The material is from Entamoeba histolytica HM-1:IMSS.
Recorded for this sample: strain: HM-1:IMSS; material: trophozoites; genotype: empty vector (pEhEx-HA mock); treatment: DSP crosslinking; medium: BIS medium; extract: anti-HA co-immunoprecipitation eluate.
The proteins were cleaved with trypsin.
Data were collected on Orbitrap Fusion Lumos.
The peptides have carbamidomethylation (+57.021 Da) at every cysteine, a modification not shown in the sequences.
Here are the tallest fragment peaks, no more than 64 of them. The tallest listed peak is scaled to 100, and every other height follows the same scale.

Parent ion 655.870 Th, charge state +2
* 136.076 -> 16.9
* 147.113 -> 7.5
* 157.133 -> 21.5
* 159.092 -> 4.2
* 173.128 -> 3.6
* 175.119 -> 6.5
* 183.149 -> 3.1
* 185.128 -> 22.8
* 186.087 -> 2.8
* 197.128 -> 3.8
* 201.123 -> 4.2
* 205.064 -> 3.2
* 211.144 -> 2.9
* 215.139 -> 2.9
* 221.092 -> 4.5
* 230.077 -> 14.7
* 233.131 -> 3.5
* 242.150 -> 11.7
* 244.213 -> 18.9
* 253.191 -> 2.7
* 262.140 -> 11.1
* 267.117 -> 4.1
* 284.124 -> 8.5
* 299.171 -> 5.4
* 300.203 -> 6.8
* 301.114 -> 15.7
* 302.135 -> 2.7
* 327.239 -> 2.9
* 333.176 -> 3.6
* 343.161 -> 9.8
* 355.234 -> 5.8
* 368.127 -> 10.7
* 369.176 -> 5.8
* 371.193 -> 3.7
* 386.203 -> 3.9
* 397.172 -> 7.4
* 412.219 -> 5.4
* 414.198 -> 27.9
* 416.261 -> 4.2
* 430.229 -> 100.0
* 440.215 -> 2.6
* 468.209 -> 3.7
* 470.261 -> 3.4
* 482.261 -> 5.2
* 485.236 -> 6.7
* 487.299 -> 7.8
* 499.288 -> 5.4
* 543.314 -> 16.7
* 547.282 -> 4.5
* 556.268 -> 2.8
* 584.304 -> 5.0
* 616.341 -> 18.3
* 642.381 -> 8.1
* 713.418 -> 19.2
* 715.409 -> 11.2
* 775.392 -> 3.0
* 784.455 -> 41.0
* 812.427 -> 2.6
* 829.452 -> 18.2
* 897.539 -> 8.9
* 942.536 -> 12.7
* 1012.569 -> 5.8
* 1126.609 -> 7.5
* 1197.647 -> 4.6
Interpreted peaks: 147.113 y1; 157.133 a2; 183.149 internal-IP-CO; 185.128 b2; 186.087 internal-AN; 211.144 internal-IP; 230.077 internal-ND; 242.150 internal-AAV; 262.140 y2; 284.124 internal-PAD; 299.171 b3; 301.114 internal-AND; 333.176 y3; 343.161 internal-NDI; 355.234 internal-IAAV; 371.193 internal-DIAA; 386.203 a4; 397.172 b4-NH3; 412.219 y4-H2O; 414.198 b4; 430.229 y4; 543.314 y5; 642.381 y6; 713.418 y7; 784.455 y8; 897.539 y9; 1012.569 y10; 1126.609 y11; 1197.647 y12
Best hit: IANDIAAVIPADK [99%]
Explained intensity: 64%
Bonds covered: 12 of 12
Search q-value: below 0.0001
Order not shown by the fragments: none
Probably mixed in: YGM[Oxidation]LNVEAGIAR (2+, m/z 655.33): 175.119 y1; 221.092 b2; 368.127 b3; 416.261 y4; 487.299 y5; 616.341 y6; 715.409 y7; 829.452 y8; 942.536 y9